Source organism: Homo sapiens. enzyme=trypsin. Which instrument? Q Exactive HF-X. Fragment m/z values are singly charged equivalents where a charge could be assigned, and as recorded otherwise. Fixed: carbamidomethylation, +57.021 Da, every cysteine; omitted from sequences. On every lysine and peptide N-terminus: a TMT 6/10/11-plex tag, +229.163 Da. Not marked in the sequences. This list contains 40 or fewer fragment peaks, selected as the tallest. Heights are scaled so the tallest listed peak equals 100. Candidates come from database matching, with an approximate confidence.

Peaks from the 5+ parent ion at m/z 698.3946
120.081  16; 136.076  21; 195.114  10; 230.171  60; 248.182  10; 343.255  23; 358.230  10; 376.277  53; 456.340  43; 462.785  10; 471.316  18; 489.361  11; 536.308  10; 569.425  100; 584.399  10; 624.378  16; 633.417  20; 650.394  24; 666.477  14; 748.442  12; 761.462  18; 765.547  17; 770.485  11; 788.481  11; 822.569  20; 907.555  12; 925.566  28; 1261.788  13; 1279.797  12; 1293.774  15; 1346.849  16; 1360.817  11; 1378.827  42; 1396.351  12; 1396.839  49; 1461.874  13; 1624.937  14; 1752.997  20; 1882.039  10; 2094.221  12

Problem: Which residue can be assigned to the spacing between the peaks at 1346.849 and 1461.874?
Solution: Gap 115.025: aspartate (D), residue mass 115.027.

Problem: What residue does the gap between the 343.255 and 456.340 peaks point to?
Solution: Spacing 113.085 -> leucine or isoleucine (L/I), residue mass 113.084.

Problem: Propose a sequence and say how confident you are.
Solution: LILPVGPAGGNQM[Oxidation]LEQYDKLQDGSIK
Confidence: 99%

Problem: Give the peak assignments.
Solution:
376.277 y1
489.361 y2
633.417 y4
748.442 y5
1346.849 y8
1461.874 y9
1624.937 y10
1752.997 y11
1882.039 y12
343.255 b1
456.340 b2
569.425 b3
666.477 b4
765.547 b5
822.569 b6
136.076 imm. Y
230.171 whole tag